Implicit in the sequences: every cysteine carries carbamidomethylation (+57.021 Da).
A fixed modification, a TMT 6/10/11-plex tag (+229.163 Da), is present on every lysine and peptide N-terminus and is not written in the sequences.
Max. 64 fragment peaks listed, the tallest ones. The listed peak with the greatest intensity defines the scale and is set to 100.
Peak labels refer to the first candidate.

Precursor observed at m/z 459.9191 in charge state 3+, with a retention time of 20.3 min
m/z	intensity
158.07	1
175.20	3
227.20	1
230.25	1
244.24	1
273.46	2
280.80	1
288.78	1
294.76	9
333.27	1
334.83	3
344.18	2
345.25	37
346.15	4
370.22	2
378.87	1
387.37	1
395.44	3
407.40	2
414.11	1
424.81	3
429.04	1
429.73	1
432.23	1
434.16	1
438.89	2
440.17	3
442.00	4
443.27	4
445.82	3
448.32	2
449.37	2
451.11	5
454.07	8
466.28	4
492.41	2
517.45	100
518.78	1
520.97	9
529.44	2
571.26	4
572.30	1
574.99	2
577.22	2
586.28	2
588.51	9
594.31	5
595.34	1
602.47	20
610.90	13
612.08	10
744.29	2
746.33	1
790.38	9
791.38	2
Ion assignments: 175.20 [y1 +R] | 466.28 [y4 +AGY] | 594.31 [y5 +Q] | 790.38 [y7 +PV] | 517.45 [y9++ +SR] | 345.25 [b1 +D] | 588.51 [b3 +SR] | 294.76 [b3++] | 520.97 [b8++] | 602.47 [b9++ +Y] | 571.26 [b3-NH3] | 454.07 [p-H2O+++] | 572.30 [b3-NH3 iso1] | 595.34 [y5 iso1] | 791.38 [y7 iso1]
Ranked matches:
1) DSRPVQAGYR (prob. 99%)
Modifications: only the fixed ones
Molecular formula: C56[13C]4H97N18[15N]O18
Theoretical neutral mass: 1376.7364 Da
Matched intensity: 69%
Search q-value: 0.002
Observed mass: 1376.735 Da
Residues whose order the peaks leave open: S2-R3, P4-V5, A7-G8

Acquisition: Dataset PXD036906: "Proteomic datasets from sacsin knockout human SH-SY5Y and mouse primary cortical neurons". Sample origin: Mus musculus. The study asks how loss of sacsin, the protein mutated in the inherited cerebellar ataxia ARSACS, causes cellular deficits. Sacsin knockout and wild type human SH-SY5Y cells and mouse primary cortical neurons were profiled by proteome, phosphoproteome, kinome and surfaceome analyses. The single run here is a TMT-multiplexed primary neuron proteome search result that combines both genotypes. Enzymatic digestion was performed using trypsin. Peptide fragmentation: CID. Fragment masses are of low resolution, good to about 0.5 m/z.